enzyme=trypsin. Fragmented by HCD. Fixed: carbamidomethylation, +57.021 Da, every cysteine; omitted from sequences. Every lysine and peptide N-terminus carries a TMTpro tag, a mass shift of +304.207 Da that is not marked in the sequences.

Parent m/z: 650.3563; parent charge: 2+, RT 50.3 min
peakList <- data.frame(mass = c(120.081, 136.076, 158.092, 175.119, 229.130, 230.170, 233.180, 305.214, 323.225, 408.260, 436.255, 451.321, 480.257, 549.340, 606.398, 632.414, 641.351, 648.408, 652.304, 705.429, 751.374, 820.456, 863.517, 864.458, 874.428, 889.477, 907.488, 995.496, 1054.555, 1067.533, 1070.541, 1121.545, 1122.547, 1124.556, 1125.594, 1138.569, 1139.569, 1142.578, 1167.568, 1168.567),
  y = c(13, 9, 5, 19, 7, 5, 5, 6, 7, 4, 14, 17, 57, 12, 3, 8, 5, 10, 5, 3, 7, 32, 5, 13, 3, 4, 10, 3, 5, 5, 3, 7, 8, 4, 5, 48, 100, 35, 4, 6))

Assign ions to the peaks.
  175.119 y1 +R
  480.257 y4 +SFA
  652.304 y6 +GD
  751.374 y7 +V
  864.458 y8 +L
  436.255 b1 +M
  549.340 b2 +L
  648.408 b3 +V
  705.429 b4 +G
  820.456 b5 +D
  907.488 b6 +S
  1054.555 b7 +F
  1125.594 b8 +A
  158.092 y1-NH3
  229.130 y2-NH3
  889.477 b6-H2O
  408.260 a1
  641.351 p-H2O(2+)
  120.081 imm. F
  305.214 intact tag

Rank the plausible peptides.
MLVGDSFAR
Probability: 0.99

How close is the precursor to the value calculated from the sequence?
m/z calculated: 650.3562. Resulting error: +0.2 ppm.

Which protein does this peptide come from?
Ubiquitin-protein ligase E3C (Ube3c, Q80U95), residues 808 to 816.

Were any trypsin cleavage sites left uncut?
None.

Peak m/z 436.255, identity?
m/z 436.255 is b1: the first residue (M), charge 1+.